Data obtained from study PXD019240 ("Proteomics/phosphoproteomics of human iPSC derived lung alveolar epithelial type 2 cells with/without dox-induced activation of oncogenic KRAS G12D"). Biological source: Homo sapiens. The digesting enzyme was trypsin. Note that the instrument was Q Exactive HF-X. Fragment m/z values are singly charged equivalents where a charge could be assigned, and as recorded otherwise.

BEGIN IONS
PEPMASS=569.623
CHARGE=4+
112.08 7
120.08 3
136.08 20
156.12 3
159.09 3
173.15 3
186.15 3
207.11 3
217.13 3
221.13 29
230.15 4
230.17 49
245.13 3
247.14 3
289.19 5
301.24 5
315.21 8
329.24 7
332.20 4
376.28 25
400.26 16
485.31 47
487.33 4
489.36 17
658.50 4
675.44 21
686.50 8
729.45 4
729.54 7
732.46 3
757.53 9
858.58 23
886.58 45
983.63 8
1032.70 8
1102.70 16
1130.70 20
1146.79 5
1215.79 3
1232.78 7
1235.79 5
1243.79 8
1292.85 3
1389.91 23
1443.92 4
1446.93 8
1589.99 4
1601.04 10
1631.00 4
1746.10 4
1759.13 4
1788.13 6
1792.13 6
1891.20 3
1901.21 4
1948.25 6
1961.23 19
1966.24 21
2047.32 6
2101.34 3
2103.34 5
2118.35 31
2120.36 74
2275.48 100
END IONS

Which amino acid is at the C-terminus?
It is lysine (K).

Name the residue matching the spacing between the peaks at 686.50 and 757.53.
The gap amounts to 71.03; the matching residue is alanine (A) at residue mass 71.04.

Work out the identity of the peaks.
y1 +K(+229.16) at 376.28, y2 +L at 489.36, y3 +W at 675.44, y4 +K(+229.16) at 1032.70, y6 +FI at 1292.85, y7 +P at 1389.91, y9 +AE at 1589.99, b1 +(+229.16)-V at 329.24, b2 +K(+229.16) at 686.50, b3 +A at 757.53, b4 +E at 886.58, b5 +P at 983.63, b6 +F at 1130.70, b7 +I at 1243.79, b8 +K(+229.16) at 1601.04, a1 at 301.24, a2 at 658.50, a3 at 729.54, a4 at 858.58, a6 at 1102.70, a7 at 1215.79, p at 2275.48, immonium F at 120.08, immonium W at 159.09, intact tag at 230.17

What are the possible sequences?
(+229.16)-VK(+229.16)AEPFIK(+229.16)WLK(+229.16)
P(correct): 99%

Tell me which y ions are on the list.
y1, y2, y3, y4, y6, y7 and y9.

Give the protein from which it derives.
Eukaryotic translation initiation factor 5 (EIF5, P55010), residues 373 to 383.